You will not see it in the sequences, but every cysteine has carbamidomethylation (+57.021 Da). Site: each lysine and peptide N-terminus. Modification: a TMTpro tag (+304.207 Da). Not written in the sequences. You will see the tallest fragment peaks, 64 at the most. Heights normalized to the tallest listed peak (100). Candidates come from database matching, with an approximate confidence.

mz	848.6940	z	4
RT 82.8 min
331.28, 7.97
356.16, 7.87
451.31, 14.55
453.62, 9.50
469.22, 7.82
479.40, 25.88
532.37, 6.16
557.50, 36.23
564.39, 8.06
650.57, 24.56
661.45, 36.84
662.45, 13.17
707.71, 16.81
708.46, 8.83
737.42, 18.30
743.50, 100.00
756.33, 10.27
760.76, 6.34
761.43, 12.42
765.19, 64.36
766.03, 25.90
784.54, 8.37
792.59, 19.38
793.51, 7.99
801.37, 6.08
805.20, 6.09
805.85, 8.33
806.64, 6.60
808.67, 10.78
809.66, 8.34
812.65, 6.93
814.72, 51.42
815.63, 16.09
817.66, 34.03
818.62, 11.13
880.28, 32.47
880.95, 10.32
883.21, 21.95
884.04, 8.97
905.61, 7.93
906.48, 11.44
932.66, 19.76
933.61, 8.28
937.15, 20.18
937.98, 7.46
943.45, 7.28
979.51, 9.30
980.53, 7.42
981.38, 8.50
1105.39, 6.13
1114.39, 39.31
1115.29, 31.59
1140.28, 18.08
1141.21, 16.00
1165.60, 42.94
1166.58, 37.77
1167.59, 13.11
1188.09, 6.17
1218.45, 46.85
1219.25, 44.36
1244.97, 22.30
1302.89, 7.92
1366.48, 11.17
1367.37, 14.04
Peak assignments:
ion	m/z
y1	451.31
y2	564.39
y3	661.45
y3++	331.28
y6++	479.40
y7++	557.50
y8++	650.57
y9++	707.71
y10++	765.19
y11++	814.72
y12++	880.28
y16++	1114.39
y16+++	743.50
y18+++	805.20
b2	532.37
b6	979.51
b8	1165.60
b12++	817.66
b13++	883.21
b14++	932.66
b17++	1140.28
b18++	1218.45
b21++	1366.48
b12-H2O++	808.67
y3 13C	662.45
b6 13C	980.53
b8 13C	1166.58
Leading candidate: LNFNGEGEPEELMVDNWRPAQPLK, 0.99
Modified residues: only the fixed ones; Mass error: -1.7 ppm; Share of listed intensity explained: 62%; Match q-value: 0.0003; Taxon: Homo sapiens; Observed mass: 3390.747 Da

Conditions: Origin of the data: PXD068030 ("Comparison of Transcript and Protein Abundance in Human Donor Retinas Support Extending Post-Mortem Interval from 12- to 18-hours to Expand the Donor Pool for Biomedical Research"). Taxon: Homo sapiens. Experimental condition: material: retina (macular punch inferior to fovea); mixed in multiplex: post-mortem interval 12 h and 18 h, 7 donors; fraction: high pH fraction 27% acetonitrile. Peptides were generated by digestion with trypsin. Tandem mass spectra were obtained on Orbitrap Eclipse by means of CID fragmentation. Fragment tolerance: 0.5 m/z.